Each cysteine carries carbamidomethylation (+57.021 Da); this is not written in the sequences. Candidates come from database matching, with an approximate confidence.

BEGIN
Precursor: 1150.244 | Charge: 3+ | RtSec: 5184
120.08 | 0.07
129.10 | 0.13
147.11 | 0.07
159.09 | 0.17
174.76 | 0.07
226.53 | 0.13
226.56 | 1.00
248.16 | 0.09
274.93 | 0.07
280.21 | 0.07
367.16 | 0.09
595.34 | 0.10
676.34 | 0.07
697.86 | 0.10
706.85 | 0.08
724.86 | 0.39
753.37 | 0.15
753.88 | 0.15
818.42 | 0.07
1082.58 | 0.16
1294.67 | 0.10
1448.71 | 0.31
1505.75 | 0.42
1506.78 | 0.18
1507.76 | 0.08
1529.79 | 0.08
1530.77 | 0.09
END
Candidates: {"FTSPVKPGDALETSVWEVGPGPN(+0.98)GTTEVTFVTK": 0.85}
Mods: deamidation on N23
Molecular formula: C156H238N36O52
Intensity explained: 56%
Backbone bonds with an ion: 9 of 32
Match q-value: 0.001
Source protein: Uncharacterized protein (FOMPIDRAFT_1026592, S8DQ12)
Residues: 258-290
Observed mass: 3447.710 Da
Peak identities: imm. F (120.08), y1-H2O (129.10), y1 (147.11), imm. W (159.09), y2 (248.16), int(PGPN(+0.98)) (367.16), y5 (595.34), y13++ (676.34), b14-H2O++ (706.85), y14++ (724.86), y15++ (753.37), y10 (1082.58), y12 (1294.67), y14 (1448.71), y15 (1505.75), b15 (1529.79)

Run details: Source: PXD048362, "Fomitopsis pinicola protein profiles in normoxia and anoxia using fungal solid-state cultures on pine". The sample is from Fomitopsis pinicola. Proteins were subjected to digestion with trypsin. Analysis was carried out on Orbitrap Exploris 480.